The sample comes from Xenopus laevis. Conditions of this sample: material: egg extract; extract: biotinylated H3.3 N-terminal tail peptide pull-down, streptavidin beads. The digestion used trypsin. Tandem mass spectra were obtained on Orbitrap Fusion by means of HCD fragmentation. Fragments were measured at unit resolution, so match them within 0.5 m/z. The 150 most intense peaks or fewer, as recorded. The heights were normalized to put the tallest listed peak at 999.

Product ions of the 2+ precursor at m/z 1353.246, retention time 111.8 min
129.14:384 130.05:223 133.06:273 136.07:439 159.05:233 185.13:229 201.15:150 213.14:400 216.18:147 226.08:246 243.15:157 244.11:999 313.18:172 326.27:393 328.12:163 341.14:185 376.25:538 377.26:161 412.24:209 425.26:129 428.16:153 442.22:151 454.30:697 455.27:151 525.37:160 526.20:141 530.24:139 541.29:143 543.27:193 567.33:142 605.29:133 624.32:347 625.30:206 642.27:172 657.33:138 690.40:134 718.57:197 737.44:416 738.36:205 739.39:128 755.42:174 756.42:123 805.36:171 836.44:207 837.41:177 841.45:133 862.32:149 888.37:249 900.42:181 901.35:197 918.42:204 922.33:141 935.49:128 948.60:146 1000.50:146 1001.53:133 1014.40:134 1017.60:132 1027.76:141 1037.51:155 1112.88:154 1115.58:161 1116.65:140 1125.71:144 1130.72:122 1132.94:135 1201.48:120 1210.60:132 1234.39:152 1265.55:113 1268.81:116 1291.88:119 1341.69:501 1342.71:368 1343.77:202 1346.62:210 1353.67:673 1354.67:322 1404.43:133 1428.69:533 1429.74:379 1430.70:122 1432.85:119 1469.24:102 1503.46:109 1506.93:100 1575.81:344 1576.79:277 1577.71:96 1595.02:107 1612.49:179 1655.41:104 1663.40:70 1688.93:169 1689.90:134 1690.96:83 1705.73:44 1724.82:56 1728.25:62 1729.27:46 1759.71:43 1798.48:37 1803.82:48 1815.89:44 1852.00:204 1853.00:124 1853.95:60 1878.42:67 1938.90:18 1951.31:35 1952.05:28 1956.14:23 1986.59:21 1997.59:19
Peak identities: 244.11 -> y2 +PK, 454.30 -> y4 +PI, 567.33 -> y5 +I, 624.32 -> y6 +G, 737.44 -> y7 +L, 900.42 -> y8 +Y, 1115.58 -> y11 +GSA, 1341.69 -> y13 +PE, 1428.69 -> y14 +S, 1575.81 -> y15 +F, 1688.93 -> y16 +L, 1852.00 -> y17 +Y, 213.14 -> b2 +LV, 326.27 -> b3 +I, 425.26 -> b4 +V, 755.42 -> b7 +DNT, 1017.60 -> b9 +VY, 1130.72 -> b10 +L, 129.14 -> y1-18, 226.08 -> y2-18, 836.44 -> b8-18, 1000.50 -> b9-17, 1346.62 -> b12-18, 1952.05 -> b18-17, 185.13 -> a2, 136.07 -> Imm-Y, 455.27 -> y4 13C, 1116.65 -> y11 13C, 1342.71 -> y13 13C, 1429.74 -> y14 13C, 1576.79 -> y15 13C, 1689.90 -> y16 13C, 1853.00 -> y17 13C
Best hit: LVIVDNTVYLFSPEGSAYLGIPIPK
Match probability: 99%
Elemental formula: C129H201N27O36
Theoretical neutral mass: 2704.4728 Da
Explained intensity: 45%
Protein match: Methylcrotonoyl-CoA carboxylase subunit alpha, mitochondrial (mccc1.S, Q6GMB7)
Species: Xenopus laevis
Neutral mass: 2704.477 Da
Order taken from the database: L1-V2, D5-T7, P13-E14, G15-A17, P22-I23, P24-K25